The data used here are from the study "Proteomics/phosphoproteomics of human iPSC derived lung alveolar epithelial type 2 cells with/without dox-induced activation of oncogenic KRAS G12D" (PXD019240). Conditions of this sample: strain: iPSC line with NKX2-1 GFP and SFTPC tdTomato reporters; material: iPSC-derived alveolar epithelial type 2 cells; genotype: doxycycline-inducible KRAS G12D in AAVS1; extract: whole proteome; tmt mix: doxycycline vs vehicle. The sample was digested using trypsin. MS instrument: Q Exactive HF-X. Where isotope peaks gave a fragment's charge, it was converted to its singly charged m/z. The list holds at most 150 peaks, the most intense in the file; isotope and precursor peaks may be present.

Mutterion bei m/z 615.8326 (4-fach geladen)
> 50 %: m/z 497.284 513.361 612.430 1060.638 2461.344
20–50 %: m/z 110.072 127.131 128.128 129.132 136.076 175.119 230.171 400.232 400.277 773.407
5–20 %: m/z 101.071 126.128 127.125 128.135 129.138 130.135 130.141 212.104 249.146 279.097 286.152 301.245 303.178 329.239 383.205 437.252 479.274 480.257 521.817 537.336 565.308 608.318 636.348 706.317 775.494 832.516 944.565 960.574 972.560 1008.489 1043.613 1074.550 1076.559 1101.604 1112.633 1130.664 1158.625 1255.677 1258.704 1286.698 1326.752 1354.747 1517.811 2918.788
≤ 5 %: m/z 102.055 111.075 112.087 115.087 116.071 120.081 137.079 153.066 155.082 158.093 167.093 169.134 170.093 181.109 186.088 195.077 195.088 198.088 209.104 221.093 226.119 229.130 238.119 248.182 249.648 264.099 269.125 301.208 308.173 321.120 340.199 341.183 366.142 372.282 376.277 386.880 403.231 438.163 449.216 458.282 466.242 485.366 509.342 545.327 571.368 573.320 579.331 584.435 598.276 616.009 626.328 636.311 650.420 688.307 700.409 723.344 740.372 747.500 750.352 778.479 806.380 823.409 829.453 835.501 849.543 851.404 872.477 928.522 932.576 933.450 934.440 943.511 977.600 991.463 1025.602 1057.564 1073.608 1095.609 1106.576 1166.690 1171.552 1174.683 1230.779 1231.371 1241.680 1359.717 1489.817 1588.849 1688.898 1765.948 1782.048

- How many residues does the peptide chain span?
  Length: 20 residues.

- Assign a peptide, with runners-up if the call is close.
  [+229.1629]-AVHLQGHEGPVYAVHAVYQR, very strong, 99%

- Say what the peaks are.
  - 101.071: immonium Q
- 102.055: immonium E
- 110.072: immonium H
- 111.075: immonium H+i
- 112.087: immonium R-NH3
- 126.128: reporter
- 127.125: reporter
- 127.131: reporter
- 128.128: reporter
- 128.135: reporter
- 129.132: reporter
- 129.138: reporter
- 130.135: reporter
- 130.141: reporter
- 136.076: immonium Y
- 137.079: immonium Y+i
- 158.093: y1-NH3
- 175.119: y1
- 230.171: cleaved tag
- 286.152: y2-NH3
- 301.208: b1
- 303.178: y2
- 308.173: internal AVH
- 372.282: a2
- 386.880: b9³⁺
- 400.277: b2
- 449.216: y3-NH3
- 466.242: y3
- 509.342: a3
- 537.336: b3
- 565.308: y4
- 636.348: y5
- 650.420: b4
- 773.407: y6
- 778.479: b5
- 835.501: b6
- 872.477: y7
- 943.511: y8
- 944.565: a7
- 972.560: b7
- 1073.608: a8
- 1101.604: b8
- 1106.576: y9
- 1158.625: b9
- 1255.677: b10
- 1326.752: a11
- 1354.747: b11
- 1359.717: y12
- 1489.817: a12
- 1517.811: b12
- 1588.849: b13

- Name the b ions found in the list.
  b1, b2, b3, b4, b5, b6, b7, b8, b9, b10, b11, b12 and b13.

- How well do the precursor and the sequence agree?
  Using the theoretical m/z of 615.8329, one obtains an error of -0.5 ppm.